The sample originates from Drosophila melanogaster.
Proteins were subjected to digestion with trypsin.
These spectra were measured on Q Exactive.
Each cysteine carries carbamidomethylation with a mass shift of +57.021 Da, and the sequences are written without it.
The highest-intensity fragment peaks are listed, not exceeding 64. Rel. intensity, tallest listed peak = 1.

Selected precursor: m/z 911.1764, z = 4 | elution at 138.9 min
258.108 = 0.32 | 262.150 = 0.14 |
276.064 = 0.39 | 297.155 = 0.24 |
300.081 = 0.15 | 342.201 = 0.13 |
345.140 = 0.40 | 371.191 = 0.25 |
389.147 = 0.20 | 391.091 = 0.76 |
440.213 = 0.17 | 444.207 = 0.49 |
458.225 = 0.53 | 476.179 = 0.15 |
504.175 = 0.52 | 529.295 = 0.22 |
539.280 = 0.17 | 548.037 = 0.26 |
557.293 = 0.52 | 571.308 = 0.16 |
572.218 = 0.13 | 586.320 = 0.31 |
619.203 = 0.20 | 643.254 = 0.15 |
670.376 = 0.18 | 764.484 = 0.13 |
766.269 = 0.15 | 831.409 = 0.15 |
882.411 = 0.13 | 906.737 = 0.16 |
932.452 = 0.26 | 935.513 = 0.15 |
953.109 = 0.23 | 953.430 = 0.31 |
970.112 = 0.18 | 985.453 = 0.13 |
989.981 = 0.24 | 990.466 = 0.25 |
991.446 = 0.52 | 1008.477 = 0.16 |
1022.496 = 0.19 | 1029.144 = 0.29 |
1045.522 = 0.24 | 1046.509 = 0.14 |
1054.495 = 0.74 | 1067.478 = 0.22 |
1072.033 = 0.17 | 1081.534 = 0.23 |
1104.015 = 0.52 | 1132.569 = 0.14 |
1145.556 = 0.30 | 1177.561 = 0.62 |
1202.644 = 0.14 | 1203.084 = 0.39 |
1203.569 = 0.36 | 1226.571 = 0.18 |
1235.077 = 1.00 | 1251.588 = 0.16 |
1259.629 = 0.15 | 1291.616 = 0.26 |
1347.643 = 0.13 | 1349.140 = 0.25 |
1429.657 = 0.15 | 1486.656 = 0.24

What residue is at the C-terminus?
Residue: lysine (K).

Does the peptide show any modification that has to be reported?
Yes. To be listed: oxidation on M26.

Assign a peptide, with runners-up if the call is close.
VSQELIDCDIDFVEDTTSKVEEEARM(ox)PPASSK [confident, 99%]

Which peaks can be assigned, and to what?
586.320 -> y_6; 297.155 -> y_8^3; 1347.643 -> y_12; 831.409 -> y_15^2; 932.452 -> y_17^2; 989.981 -> y_18^2; 1054.495 -> y_19^2; 1104.015 -> y_20^2; 1177.561 -> y_21^2; 1235.077 -> y_22^2; 1291.616 -> y_23^2; 1349.140 -> y_24^2; 953.109 -> y_25^3; 1486.656 -> y_26^2; 991.446 -> y_26^3; 1029.144 -> y_27^3; 444.207 -> b_4; 557.293 -> b_5; 670.376 -> b_6; 1429.657 -> y_13-NH3; 1022.496 -> y_19-CH4SO^2; 1072.033 -> y_20-CH4SO^2; 1145.556 -> y_21-CH4SO^2; 1203.084 -> y_22-CH4SO^2; 1226.571 -> y_22-NH3^2; 539.280 -> b_5-H2O; 1203.569 -> b_21-H2O^2; 529.295 -> a_5; 258.108 -> QE internal; 276.064 -> DC internal; 342.201 -> LID internal; 345.140 -> SQE internal; 371.191 -> QEL internal; 389.147 -> IDC internal; 391.091 -> DCD internal; 440.213 -> PPASS internal; 458.225 -> SQEL internal; 504.175 -> IDCD internal

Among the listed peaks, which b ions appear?
b4, b5 and b6.

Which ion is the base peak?
m/z 1235.077 is identified as y_22^2, representing the last 22 residues (DFVEDTTSKVEEEARMPPASSK), charge 2+.

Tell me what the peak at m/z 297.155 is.
The peak at m/z 297.155 is y_8^3: the last 8 residues (RMPPASSK), charge 3+.